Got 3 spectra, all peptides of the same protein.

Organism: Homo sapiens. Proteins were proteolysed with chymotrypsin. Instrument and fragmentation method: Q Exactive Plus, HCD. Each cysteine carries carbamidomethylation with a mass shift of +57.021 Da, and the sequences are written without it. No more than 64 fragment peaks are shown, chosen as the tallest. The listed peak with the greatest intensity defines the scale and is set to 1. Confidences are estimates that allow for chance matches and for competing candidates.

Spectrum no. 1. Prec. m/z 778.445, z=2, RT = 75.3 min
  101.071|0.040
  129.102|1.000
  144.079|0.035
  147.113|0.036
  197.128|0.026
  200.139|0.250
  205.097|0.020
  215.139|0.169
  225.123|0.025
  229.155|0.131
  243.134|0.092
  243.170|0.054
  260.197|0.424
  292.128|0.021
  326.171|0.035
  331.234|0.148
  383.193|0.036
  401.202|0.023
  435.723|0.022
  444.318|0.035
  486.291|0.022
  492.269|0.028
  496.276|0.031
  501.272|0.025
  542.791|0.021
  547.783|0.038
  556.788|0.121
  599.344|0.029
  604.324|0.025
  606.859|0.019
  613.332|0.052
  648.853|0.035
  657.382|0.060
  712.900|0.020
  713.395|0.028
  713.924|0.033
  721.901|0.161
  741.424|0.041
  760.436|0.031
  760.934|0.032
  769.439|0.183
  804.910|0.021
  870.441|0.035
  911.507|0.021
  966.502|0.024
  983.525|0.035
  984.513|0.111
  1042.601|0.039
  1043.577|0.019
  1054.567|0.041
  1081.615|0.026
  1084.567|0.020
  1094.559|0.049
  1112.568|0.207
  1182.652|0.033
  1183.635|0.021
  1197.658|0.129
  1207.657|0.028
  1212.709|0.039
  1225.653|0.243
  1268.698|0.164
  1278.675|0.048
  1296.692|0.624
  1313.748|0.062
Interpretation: ELTGLARGGEQLAKL (prob. 99%)
Peak labels:
1296.692 → b13
260.197 → y2
200.139 → int(AK)
1225.653 → b12
1112.568 → b11
769.439 → precursor-18^2
215.139 → a2
1268.698 → a13
331.234 → y3
1197.658 → a12
556.788 → b11^2
984.513 → b10
243.134 → b2
1313.748 → y13
657.382 → y13^2
243.170 → y2-17
613.332 → b12^2
1094.559 → b11-18
1278.675 → b13-18
741.424 → b7
101.071 → imm(Q)
1212.709 → y12
1042.601 → y10
547.783 → b11-18^2
383.193 → b4-18
648.853 → b13^2
326.171 → b3-18
444.318 → y4
713.924 → y14^2
496.276 → b5-18
713.395 → b14^2 iso1
1207.657 → b12-18
225.123 → b2-18
604.324 → b12-18^2
966.502 → b10-18
401.202 → b4
486.291 → y9^2
712.900 → b14^2
606.859 → y12^2

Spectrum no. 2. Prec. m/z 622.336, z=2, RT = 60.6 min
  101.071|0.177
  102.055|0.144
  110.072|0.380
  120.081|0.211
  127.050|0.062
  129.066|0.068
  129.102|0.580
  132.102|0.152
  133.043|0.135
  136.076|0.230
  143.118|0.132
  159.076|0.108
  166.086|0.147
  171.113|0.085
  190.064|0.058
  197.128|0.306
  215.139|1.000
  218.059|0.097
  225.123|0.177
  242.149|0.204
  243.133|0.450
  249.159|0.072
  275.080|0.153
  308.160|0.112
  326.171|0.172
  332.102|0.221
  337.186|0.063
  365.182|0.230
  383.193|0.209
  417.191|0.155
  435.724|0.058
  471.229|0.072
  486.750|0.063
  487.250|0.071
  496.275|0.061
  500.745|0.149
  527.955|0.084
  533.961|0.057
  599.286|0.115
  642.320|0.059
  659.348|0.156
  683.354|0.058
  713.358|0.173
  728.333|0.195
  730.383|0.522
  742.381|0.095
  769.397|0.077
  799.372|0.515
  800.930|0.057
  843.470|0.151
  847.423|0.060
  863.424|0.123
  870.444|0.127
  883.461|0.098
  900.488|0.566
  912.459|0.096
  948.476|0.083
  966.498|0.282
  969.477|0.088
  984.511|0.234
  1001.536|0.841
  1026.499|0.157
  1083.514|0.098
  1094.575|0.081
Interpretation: ELTGLARGGEQL (prob. 99%)
Peak labels:
215.139 → a2
1001.536 → y10
900.488 → y9
730.383 → y7
243.133 → b2
966.498 → b10-18
984.511 → b10
383.193 → b4-18
242.149 → y2-18
225.123 → b2-18
101.071 → imm(Q)
713.358 → y7-17
326.171 → b3-18
659.348 → y6
132.102 → y1
843.470 → y8
102.055 → a1
143.118 → int(GL-28)
159.076 → int(TG)
883.461 → y9-17
171.113 → int(GL)
496.275 → b5-18
642.320 → y6-17

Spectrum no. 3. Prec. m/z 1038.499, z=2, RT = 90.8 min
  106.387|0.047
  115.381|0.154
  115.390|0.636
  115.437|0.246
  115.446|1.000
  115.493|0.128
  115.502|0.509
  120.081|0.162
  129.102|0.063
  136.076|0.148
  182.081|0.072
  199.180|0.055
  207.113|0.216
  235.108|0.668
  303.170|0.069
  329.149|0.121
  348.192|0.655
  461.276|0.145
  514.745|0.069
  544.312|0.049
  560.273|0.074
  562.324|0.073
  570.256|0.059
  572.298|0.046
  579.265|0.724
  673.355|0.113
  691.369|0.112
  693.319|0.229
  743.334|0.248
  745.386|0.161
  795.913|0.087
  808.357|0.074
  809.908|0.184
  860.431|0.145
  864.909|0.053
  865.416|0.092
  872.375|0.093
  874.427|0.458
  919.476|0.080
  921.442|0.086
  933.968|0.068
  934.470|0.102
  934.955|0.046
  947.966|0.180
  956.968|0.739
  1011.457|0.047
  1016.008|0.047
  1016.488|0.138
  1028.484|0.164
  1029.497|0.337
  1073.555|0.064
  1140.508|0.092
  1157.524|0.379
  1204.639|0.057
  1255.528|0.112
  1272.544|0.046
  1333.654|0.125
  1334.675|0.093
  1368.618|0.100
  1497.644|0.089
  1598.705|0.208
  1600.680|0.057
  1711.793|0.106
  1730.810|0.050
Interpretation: AYIITELDEREREEFY (prob. 98%)
Peak labels:
579.265 → y8^2
235.108 → b2
348.192 → b3
874.427 → b14^2
1157.524 → y8
1029.497 → precursor-18^2
743.334 → y5
693.319 → y10^2
207.113 → a2
1598.705 → y12-17
809.908 → b13^2
947.966 → b15^2
1028.484 → y7
120.081 → imm(F)
745.386 → b12^2
136.076 → imm(Y)
461.276 → b4
1333.654 → b11
329.149 → y2
673.355 → b6-18
1255.528 → y9-17
691.369 → b6
1711.793 → y13-17
1368.618 → y10-17
872.375 → y6
1140.508 → y8-17
865.416 → b14-18^2
1497.644 → y11-17
921.442 → y14^2
919.476 → b8
808.357 → y12^2
562.324 → b5
182.081 → y1
570.256 → y8-18^2
864.909 → y13^2
1730.810 → b14-17
544.312 → b5-18
1011.457 → y7-17
1272.544 → y9

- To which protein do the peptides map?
  V-type proton ATPase subunit D (ATP6V1D, Q9Y5K8).

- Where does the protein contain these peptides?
  ELTGLARGGEQL (120-131), ELTGLARGGEQLAKL (120-134), AYIITELDEREREEFY (185-200).

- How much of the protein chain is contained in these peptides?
  That is 31 of 247 residues, so 13%.